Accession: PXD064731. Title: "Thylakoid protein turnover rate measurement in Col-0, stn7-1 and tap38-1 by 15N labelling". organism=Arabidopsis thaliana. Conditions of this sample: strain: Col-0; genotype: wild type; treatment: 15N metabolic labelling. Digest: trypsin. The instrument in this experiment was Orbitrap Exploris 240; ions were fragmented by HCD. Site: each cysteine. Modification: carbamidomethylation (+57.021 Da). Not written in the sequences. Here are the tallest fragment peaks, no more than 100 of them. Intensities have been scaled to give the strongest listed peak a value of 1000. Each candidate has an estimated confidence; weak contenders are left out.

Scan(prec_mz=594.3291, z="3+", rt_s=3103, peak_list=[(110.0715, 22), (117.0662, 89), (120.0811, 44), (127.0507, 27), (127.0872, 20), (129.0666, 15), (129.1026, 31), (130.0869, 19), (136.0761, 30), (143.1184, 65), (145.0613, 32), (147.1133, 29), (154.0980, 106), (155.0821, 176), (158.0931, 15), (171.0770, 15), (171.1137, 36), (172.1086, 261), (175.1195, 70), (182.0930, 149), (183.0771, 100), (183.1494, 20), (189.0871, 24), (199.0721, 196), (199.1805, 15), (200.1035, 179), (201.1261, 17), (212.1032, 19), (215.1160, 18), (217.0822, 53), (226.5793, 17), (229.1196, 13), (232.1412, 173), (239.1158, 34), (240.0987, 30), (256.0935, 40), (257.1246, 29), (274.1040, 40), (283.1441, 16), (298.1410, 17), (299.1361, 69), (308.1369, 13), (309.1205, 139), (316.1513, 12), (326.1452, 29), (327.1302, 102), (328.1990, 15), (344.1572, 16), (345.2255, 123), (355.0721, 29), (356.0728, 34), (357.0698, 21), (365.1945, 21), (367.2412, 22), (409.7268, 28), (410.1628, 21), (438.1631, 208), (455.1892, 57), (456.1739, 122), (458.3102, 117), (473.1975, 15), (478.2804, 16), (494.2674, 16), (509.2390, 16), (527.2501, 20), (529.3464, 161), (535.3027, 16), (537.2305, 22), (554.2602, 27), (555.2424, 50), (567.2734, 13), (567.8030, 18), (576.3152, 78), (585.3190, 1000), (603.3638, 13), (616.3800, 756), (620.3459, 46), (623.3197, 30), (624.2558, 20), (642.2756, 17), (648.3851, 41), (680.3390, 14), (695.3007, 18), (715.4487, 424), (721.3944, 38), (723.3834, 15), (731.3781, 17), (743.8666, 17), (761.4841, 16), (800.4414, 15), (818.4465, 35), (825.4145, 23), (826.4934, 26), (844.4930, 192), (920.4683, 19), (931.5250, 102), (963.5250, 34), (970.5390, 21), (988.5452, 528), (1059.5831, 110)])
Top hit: GLINHLISDPTGATMIK
P(correct): 90%
Close rivals: none in contention
Mods: none | Molecular formula: C78H133N21O24S | Share of listed intensity explained: 6% | Cleavages seen: 7 of 16 | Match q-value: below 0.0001 | Precursor neutral mass: 1779.965 Da
Peaks accounted for: immonium H 110.0715 | y1-H2O 129.1026 | y1-NH3 130.0869 | a2 143.1184 | y1 147.1133 | b2 171.1137 | y8^2 409.7268 | b5 535.3027 | y6 620.3459 | b6 648.3851 | y7 721.3944 | y8-H2O 800.4414 | y8 818.4465 | b9 963.5250